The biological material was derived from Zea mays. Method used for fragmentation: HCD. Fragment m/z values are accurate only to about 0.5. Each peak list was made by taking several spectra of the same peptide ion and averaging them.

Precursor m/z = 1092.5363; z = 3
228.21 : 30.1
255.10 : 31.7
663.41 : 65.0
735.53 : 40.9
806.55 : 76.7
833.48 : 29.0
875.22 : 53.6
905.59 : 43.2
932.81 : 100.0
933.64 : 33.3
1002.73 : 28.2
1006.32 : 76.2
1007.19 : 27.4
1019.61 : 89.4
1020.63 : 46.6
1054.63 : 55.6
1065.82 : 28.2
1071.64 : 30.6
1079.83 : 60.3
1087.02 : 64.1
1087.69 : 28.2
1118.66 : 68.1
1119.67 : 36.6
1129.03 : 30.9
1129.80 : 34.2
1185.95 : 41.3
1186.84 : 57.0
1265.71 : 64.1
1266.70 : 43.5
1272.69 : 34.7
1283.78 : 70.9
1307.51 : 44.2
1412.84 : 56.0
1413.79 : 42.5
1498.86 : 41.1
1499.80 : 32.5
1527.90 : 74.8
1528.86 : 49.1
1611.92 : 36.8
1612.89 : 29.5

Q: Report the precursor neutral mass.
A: Evaluating 3 × (m/z − 1.00728) gives 3274.587 Da.

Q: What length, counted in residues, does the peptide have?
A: It has 29 residues.

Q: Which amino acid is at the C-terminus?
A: Arginine, written R.

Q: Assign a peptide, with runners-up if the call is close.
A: DRPFFPPTINSPELHDFFVNVAGEMVGSR
Reliability: 99%

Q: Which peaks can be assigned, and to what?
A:
932.81: b(16)^2
1019.61: y(10)
806.55: y(8) or b(14)^2
1006.32: b(17)^2
1527.90: y(14)
1118.66: y(11)
663.41: b(5)
1087.02: p-18^3
1265.71: y(12)
1079.83: b(18)^2
1412.84: y(13)
1054.63: y(28)^3 or b(9)-17
875.22: b(15)^2
1528.86: y(14) isotope
1020.63: y(10) isotope
1307.51: y(24)^2
1266.70: y(12) isotope
905.59: y(9)
1413.79: y(13) isotope
1498.86: b(13)
735.53: y(7)
1611.92: b(14)
1119.67: y(11) isotope
1272.69: b(11)
1499.80: b(13) isotope
1129.03: b(19)^2
1071.64: b(9)
1612.89: b(14) isotope
1002.73: y(18)^2

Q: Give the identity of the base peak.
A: That's b(16)^2 at m/z 932.81, in other words the first 16 residues (DRPFFPPTINSPELHD), charge 2+.

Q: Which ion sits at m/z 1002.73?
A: m/z 1002.73 is due to y(18)^2, that is, the last 18 residues (PELHDFFVNVAGEMVGSR), charge 2+.

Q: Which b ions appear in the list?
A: b5, b9, b11, b13, b14, b15, b16, b17, b18 and b19.